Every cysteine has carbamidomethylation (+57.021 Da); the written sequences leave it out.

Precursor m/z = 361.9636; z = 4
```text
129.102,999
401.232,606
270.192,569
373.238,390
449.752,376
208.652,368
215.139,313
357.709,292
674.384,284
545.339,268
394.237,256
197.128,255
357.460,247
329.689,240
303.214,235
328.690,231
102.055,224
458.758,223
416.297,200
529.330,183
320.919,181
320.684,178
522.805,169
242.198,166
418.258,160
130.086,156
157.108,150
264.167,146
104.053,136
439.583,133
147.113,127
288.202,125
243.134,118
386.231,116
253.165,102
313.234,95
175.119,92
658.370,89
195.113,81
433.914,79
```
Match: RLMKELEEIRK
Certainty: 99%
Could also be: none
Mods: none
Elemental formula: C62H113N19O18S
Monoisotopic mass: 1443.8232 Da
Error: +1.5 ppm
Share of listed intensity explained: 86%
Backbone bonds with an ion: 9 of 10
Order not shown by the fragments: R1-L2
Fragment matches:
```text
129.102,999 y1-H2O
401.232,606 b3
270.192,569 b2
373.238,390 a3
449.752,376 y7-H2O++
208.652,368 y3++
215.139,313 internal EL-CO
357.709,292 precursor-NH3++++
674.384,284 y5
545.339,268 y4
394.237,256 y6++
197.128,255 n/a
357.460,247 precursor-H2O++++
329.689,240 b5++
303.214,235 y2
328.690,231 y5-H2O++
102.055,224 imm. E
458.758,223 y7++
416.297,200 y3
529.330,183 b4
320.919,181 n/a
320.684,178 b5-H2O++
522.805,169 y8++
242.198,166 a2
418.258,160 n/a
130.086,156 y1-NH3
157.108,150 n/a
264.167,146 y4-H2O++
104.053,136 imm. M
439.583,133 n/a
147.113,127 y1
288.202,125 n/a
243.134,118 internal EL
386.231,116 b6++
253.165,102 b2-NH3
313.234,95 n/a
175.119,92 n/a
658.370,89 b5
195.113,81 n/a
433.914,79 n/a
```

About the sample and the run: Organism(s): Homo sapiens. Conditions of this sample: clinical group: acute myeloid leukemia; method: Q Exactive LC-MS/MS. The proteins underwent trypsin digestion. Fragmentation | HCD.